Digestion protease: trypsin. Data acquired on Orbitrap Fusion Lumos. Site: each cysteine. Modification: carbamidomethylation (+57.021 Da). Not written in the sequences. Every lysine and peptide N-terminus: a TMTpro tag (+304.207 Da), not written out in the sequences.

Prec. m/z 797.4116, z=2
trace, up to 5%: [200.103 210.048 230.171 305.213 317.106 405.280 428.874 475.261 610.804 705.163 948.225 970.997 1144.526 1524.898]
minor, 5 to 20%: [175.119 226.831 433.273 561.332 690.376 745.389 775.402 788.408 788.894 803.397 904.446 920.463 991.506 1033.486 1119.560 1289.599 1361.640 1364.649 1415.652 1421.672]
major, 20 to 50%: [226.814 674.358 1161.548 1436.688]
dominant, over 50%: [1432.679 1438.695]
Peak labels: y1 (175.119) | intact tag (305.213) | a1 (405.280) | b1 (433.273) | y4 (475.261) | b2 (561.332) | y6 (674.358) | b3 (690.376) | precursor-18^2 (788.408) | precursor-17^2 (788.894) | y7 (803.397) | y8 (904.446) | b5 (920.463) | b6 (991.506) | y9 (1033.486) | b7 (1119.560) | y10-17 (1144.526) | y10 (1161.548)
ID: QQETEAQTQAR [0.99]
Molecular formula: C58[13C]7H109N19[15N]2O25 | Monoisotopic mass: 1592.8079 Da | Error: +0.5 ppm | Intensity explained: 36% | Precursor neutral mass: 1592.809 Da | Residues whose order the peaks leave open: T8-A10